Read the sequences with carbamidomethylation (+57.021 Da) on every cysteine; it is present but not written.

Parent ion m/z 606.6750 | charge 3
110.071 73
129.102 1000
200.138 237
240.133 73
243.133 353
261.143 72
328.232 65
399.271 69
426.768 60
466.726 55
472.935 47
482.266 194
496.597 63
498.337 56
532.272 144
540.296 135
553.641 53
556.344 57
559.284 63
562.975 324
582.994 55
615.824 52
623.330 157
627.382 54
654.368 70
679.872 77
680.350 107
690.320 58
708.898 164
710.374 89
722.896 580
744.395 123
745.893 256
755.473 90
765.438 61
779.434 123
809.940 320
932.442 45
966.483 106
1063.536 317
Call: AKKAVEKPPQTEHIEL
Est. probability: 0.99
Mods: none | Chemical formula: C81H136N22O25 | Calculated mass: 1817.0047 Da | Precursor mass error: -0.8 ppm | Explained intensity: 55% | Cleavages seen: 11 of 15 | Source protein: Liver carboxylesterase 1 (CES1, P23141) | Residues: 552-567 | Taxon: Homo sapiens | Observed mass: 1817.003 Da
Fragment ions: immonium H = 110.071, b2 = 200.138, y2-18 = 243.133, y2 = 261.143, b3 = 328.232, b4 = 399.271, b8(2+) = 426.768, b5 = 498.337, y9(2+) = 532.272, y14(3+) = 540.296, y15(3+) = 582.994, b6 = 627.382, b12(2+) = 654.368, PPQTEH internal = 690.320, y12(2+) = 710.374, b13(2+) = 722.896, y13(2+) = 745.893, b7 = 755.473, b14(2+) = 779.434, y14(2+) = 809.940, y8 = 966.483, y9 = 1063.536

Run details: Biological source: Homo sapiens. Fragmentation used: HCD.